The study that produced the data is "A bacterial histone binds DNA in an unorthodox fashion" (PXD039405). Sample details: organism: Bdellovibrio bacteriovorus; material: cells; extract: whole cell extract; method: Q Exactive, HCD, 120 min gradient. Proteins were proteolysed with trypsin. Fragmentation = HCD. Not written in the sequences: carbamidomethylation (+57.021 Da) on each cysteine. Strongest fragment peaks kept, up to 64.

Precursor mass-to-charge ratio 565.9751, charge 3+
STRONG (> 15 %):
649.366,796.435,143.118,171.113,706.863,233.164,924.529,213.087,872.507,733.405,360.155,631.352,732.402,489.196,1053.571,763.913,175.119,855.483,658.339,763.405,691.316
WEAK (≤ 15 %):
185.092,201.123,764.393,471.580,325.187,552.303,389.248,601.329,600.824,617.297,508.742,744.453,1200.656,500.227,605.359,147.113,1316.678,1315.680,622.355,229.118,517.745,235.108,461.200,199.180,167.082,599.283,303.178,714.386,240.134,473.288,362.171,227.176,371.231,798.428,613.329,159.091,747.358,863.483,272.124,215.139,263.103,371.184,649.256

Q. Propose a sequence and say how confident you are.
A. AVLPDFEKFPYTIR, 99%

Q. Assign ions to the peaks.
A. y5 at 649.366; y6 at 796.435; a2 at 143.118; b2 at 171.113; y11^2 at 706.863; y7 at 924.529; internal PD at 213.087; internal PDF at 360.155; y5-H2O at 631.352; internal PDFE at 489.196; y8 at 1053.571; y12^2 13C at 763.913; y1 at 175.119; y10^2 at 658.339; y12^2 at 763.405; internal PD-CO at 185.092; y11^3 at 471.580; y5^2 at 325.187; y3 at 389.248; y9^2 13C at 601.329; y9^2 at 600.824; internal PDFEK at 617.297; internal DF-CO at 235.108; internal PYT at 362.171; internal TI at 215.139; internal DF at 263.103